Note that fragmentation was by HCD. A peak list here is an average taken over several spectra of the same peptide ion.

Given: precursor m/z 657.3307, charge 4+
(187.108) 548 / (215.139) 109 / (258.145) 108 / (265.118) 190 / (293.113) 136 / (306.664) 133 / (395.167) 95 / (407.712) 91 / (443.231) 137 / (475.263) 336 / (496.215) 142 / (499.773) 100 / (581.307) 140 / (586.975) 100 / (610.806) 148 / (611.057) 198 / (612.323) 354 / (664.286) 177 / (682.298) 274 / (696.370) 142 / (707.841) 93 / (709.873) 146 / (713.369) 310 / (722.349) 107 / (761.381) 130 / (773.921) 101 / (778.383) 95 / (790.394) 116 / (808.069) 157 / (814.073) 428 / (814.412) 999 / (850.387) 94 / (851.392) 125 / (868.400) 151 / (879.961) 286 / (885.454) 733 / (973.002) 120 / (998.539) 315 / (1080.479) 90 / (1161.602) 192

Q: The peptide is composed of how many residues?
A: 24 residues in total.

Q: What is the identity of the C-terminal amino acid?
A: Arginine (R).

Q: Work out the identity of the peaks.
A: {"475.263": "y(4)", "612.323": "y(5) +H", "306.664": "y(5) 2+", "713.369": "y(6) +T", "814.412": "y(7) +T", "407.712": "y(7) 2+", "885.454": "y(8) +A", "443.231": "y(8) 2+", "998.539": "y(9) +I", "499.773": "y(9) 2+", "1161.602": "y(10) +Y", "581.307": "y(10) 2+", "709.873": "y(13) 2+ +GSL", "773.921": "y(14) 2+ +K", "879.961": "y(16) 2+ +PD", "586.975": "y(16) 3+", "973.002": "y(17) 2+ +W", "790.394": "y(21) 3+", "814.073": "y(22) 3+ +A", "610.806": "y(22) 4+", "187.108": "b(2) +SV", "258.145": "b(3) +A", "868.400": "b(8)", "1080.479": "b(10) +PD", "850.387": "b(8)-H2O", "395.167": "int(AGEH)", "611.057": "y(22) 4+ 13C"}

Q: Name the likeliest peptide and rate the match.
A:
  SVAGEHTWPDKGSLYIATTHTQAR: 0.99